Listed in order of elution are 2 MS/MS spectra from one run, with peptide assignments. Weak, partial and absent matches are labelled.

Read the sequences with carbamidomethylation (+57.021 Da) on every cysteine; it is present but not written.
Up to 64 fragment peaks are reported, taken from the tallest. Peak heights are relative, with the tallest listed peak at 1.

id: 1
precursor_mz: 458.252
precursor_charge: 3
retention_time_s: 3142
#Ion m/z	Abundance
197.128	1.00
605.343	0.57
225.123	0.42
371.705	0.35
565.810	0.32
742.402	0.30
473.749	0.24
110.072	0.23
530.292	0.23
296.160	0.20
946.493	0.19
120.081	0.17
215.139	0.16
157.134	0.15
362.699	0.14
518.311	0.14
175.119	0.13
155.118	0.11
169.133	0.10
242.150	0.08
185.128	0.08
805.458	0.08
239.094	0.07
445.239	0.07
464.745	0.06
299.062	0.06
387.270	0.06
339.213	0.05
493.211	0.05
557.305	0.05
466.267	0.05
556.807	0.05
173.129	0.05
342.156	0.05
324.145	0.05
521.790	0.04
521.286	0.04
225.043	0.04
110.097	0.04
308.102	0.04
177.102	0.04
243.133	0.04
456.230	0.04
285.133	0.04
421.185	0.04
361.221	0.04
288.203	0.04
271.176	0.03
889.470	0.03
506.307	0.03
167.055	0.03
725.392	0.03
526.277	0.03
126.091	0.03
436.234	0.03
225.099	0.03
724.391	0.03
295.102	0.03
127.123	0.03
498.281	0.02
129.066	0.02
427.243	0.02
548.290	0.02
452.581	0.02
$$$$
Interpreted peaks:
110.072: imm H
120.081: imm F
157.134: int LA-CO
175.119: y(1)
185.128: int LA
215.139: a(2)
225.099: int HS
225.123: b(2)-H2O
242.150: int ALG
243.133: b(2)
271.176: y(2)-NH3
285.133: int FH
288.203: y(2)
296.160: b(3)-H2O
342.156: int GFH
362.699: y(6)-H2O++
371.705: y(6)++
387.270: y(3)
436.234: y(7)-H2O++
445.239: y(7)++
452.581: parent-NH3+++
464.745: y(8)-H2O++
466.267: b(5)-H2O
473.749: y(8)++
518.311: y(4)
521.286: y(9)-H2O++
521.790: y(9)-H2O++ iso1
530.292: y(9)++
556.807: y(10)-H2O++
557.305: y(10)-H2O++ iso1
565.810: y(10)++
605.343: y(5)
724.391: y(6)-H2O
742.402: y(6)
889.470: y(7)
946.493: y(8)
Candidate sequences:
1. [+42.0106]-SLALGFHSMVIR: 99%
Calculated monoisotopic mass: 1371.7333 Da

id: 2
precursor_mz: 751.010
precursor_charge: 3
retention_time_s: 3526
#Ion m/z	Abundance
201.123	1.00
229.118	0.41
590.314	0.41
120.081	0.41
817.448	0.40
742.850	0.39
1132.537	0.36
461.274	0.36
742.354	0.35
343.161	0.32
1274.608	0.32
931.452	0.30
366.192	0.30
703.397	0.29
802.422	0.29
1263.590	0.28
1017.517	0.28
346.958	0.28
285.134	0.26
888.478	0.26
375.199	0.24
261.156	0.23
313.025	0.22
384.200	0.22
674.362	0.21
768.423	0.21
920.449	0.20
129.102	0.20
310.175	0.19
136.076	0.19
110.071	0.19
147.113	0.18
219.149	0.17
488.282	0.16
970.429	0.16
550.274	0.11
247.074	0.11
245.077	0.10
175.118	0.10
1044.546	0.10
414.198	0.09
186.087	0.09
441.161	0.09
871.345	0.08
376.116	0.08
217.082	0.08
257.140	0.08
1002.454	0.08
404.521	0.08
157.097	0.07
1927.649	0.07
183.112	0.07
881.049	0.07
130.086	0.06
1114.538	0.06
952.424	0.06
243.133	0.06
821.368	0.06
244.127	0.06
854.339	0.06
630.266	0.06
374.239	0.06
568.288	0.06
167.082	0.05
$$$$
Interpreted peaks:
129.102: y(1)-H2O
130.086: y(1)-NH3
147.113: y(1)
186.087: int NA
201.123: a(2)
217.082: int SE
229.118: b(2)
243.133: int LE
244.127: y(2)-NH3
245.077: int EN[+0.9840]
247.074: int MD
261.156: y(2)
343.161: b(3)
374.239: y(3)
376.116: int MDE
414.198: b(4)
461.274: y(4)
590.314: y(5)
630.266: b(6)
703.397: y(6)
817.448: y(7)
871.345: b(9)-H2O
888.478: y(8)
1017.517: y(9)
1114.538: y(10)-H2O
1132.537: y(10)
1263.590: y(11)
Candidate sequences:
1. DINASEN[+0.9840]GSVMDEANLESLNK: 45%
2. DINASENGSVMDEANLESLNK at M+1: 45%
Deamidation and a 13C precursor both add about 1 Da.

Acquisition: Sample source (organism): Homo sapiens. Proteins were subjected to digestion with trypsin. Fragment ions were generated by HCD.